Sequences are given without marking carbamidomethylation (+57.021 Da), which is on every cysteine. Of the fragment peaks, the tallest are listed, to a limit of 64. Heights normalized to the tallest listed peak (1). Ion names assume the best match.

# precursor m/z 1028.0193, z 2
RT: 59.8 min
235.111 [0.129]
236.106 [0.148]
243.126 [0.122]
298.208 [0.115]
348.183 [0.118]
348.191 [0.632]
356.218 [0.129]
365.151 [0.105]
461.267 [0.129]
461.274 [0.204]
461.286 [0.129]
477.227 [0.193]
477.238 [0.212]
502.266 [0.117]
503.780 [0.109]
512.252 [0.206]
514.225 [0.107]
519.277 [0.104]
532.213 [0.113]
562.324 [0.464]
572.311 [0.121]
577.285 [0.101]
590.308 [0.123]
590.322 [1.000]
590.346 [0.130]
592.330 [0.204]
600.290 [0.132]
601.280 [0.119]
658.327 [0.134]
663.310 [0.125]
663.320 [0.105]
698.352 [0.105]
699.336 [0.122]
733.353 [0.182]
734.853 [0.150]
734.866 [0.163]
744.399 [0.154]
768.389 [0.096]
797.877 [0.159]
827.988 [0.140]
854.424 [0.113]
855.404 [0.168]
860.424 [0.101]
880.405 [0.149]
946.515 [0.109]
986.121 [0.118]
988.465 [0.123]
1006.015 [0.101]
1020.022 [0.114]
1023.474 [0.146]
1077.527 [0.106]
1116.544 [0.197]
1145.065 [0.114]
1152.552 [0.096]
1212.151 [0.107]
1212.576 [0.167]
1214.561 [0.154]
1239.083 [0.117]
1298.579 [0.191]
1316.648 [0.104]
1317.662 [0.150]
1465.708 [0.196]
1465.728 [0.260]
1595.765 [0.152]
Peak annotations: 235.111 is b2 | 348.191 is b3 | 356.218 is internal-IIE | 461.274 is b4 | 512.252 is y4 | 562.324 is a5 | 572.311 is b5-H2O | 590.322 is b5 | 733.353 is y13++ | 744.399 is b7 | 797.877 is y14++ | 854.424 is y15++ | 1212.576 is y10 | 1465.708 is y13
Potential peptides:
1) YAIIEPGVTNGELWAYMK: fairly high, 90%
PTMs: none
Cleavages seen: 7 of 17
Source protein: FAD-binding PCMH-type domain-containing protein (NEF87_004856, A0ABY6I174)
Protein positions: 112-129
Measured neutral mass: 2054.024 Da
Residues whose order the peaks leave open: Y1-A2, P6-G7, T9-W14, A15-K18

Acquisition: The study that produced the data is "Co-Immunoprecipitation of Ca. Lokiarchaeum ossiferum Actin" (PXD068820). The sample under study is from Candidatus Lokiarchaeum ossiferum. Proteins were digested with trypsin. Measured on timsTOF HT.